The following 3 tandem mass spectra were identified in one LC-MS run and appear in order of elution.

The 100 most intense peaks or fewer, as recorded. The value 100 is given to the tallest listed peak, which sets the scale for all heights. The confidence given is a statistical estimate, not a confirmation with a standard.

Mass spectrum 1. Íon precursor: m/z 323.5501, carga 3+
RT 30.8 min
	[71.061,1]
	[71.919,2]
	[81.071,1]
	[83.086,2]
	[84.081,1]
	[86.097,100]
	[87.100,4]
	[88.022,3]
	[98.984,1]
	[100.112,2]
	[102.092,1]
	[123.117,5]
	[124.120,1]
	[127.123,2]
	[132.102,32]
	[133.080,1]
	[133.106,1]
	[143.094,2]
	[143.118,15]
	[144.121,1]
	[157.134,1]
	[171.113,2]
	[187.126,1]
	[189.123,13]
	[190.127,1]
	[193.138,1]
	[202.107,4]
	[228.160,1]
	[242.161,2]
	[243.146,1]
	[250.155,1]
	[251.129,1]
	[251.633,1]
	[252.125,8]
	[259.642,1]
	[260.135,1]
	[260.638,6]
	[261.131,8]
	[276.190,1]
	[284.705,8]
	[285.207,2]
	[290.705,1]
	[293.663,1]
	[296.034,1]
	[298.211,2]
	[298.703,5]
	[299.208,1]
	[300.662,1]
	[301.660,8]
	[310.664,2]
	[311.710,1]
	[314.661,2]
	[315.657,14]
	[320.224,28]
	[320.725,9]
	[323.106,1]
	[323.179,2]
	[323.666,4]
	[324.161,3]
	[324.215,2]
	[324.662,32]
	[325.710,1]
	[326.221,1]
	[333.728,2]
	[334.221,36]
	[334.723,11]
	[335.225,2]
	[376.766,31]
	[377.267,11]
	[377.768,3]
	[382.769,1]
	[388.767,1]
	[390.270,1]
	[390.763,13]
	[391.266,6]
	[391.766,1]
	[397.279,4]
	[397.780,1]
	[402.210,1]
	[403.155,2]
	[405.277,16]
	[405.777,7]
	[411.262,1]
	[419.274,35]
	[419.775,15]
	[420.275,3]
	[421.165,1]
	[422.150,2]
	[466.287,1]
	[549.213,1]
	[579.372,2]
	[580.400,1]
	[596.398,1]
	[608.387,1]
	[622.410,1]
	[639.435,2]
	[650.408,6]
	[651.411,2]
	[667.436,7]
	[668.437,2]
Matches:
* RRLGLALGL | 0.98
Share of listed intensity explained: 52%; Bonds covered: 5 of 8
Fragment annotation: 86.10 imm L/I | 87.10 imm L/I 13C | 132.10 y1 | 133.11 y1 13C | 171.11 y2-H2O | 189.12 y2 | 190.13 y2 13C | 242.16 b4++ | 298.21 int. LAL | 298.70 b5++ | 299.21 b5++ 13C | 325.71 b6-NH3++ | 334.22 b6++ | 334.72 b6++ 13C | 335.23 b6++ 13C2 | 390.76 b7++ | 391.27 b7++ 13C | 391.77 b7++ 13C2 | 419.27 b8++ | 419.78 b8++ 13C | 420.28 b8++ 13C2 | 466.29 b4-NH3 | 579.37 b5-NH3 | 596.40 b5 | 650.41 b6-NH3 | 651.41 b6-NH3 13C | 667.44 b6 | 668.44 b6 13C

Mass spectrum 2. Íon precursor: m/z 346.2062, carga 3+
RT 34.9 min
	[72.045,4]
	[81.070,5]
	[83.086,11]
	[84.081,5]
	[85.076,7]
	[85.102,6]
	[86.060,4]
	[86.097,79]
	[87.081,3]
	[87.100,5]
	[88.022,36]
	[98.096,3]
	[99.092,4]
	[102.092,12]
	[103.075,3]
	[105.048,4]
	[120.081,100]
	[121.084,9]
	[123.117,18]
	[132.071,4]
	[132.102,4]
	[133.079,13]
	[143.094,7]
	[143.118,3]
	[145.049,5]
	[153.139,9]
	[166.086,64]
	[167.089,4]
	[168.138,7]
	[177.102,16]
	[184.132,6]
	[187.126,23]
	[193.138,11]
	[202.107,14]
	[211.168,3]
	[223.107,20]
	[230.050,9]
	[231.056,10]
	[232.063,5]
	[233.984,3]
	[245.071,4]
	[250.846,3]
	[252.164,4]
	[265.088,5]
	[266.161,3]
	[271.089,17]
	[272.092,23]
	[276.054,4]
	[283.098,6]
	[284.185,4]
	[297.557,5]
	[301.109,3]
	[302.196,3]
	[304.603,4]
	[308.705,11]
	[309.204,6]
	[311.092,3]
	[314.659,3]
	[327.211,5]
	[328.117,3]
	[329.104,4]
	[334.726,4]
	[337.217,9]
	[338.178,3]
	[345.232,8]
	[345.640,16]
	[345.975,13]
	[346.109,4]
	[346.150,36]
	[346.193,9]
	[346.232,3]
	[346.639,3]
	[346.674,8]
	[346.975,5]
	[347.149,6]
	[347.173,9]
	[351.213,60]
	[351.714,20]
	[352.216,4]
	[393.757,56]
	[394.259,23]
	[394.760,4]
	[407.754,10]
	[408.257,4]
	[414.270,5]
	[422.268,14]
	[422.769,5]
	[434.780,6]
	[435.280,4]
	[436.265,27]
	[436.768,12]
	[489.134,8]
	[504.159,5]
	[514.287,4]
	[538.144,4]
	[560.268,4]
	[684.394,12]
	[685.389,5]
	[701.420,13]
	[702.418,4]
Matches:
* RRAFIGIGF | 0.95
Share of listed intensity explained: 40%; Bonds covered: 4 of 8
Fragment annotation: 86.10 imm L/I | 87.10 imm L/I 13C | 120.08 imm F | 121.08 imm F 13C | 166.09 y1 | 167.09 y1 13C | 223.11 y2 | 266.16 b4++ | 351.21 b6++ | 351.71 b6++ 13C | 352.22 b6++ 13C2 | 407.75 b7++ | 408.26 b7++ 13C | 436.27 b8++ | 436.77 b8++ 13C | 514.29 b4-NH3 | 684.39 b6-NH3 | 701.42 b6 | 702.42 b6 13C

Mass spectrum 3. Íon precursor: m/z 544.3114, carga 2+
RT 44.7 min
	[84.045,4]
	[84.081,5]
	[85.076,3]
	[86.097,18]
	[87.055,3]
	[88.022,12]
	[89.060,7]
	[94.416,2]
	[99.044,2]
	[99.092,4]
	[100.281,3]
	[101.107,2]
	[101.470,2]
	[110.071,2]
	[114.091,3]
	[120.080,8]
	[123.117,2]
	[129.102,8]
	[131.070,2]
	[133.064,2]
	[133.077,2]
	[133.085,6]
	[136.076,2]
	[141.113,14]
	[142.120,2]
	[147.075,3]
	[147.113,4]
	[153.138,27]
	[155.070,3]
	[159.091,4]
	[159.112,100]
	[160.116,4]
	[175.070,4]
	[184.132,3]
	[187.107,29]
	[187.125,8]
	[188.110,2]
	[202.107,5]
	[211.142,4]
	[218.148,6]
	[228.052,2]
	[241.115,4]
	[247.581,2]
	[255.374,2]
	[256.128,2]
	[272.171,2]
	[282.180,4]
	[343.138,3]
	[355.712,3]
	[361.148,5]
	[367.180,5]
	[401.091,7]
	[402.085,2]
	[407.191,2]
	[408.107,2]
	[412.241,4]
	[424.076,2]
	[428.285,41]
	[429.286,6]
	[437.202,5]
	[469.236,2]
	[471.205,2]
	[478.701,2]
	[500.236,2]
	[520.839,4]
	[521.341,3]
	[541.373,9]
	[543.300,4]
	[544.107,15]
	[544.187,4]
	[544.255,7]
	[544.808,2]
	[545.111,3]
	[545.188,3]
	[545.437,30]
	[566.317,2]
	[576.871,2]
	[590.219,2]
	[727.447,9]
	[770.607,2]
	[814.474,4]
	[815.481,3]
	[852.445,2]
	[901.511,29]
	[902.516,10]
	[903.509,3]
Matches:
* SVSSWLPLAK | 0.99
Share of listed intensity explained: 54%; Bonds covered: 7 of 9
Fragment annotation: 84.08 imm K-NH3 | 86.10 imm L/I | 101.11 imm K | 129.10 y1-H2O | 147.08 int. SS-CO | 147.11 y1 | 159.09 imm W | 159.11 a2 | 160.12 a2 13C | 175.07 int. SS | 187.11 b2 | 188.11 b2 13C | 211.14 int. LP | 218.15 y2 | 256.13 b3-H2O | 282.18 int. PLA | 343.14 int. SSW-H2O | 355.71 y6-NH3++ | 361.15 int. SSW | 428.29 y4 | 429.29 y4 13C | 541.37 y5 | 727.45 y6 | 814.47 y7 | 815.48 y7 13C | 901.51 y8 | 902.52 y8 13C

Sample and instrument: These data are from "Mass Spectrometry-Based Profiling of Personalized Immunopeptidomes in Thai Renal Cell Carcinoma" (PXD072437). The material is from Homo sapiens. Sample details: material: kidney tumour tissue; clinical group: renal cell carcinoma; extract: HLA class I immunopeptides (W6/32 immunoprecipitation); fraction: 6. The peptides were measured without protease digestion. Which instrument? Q Exactive HF.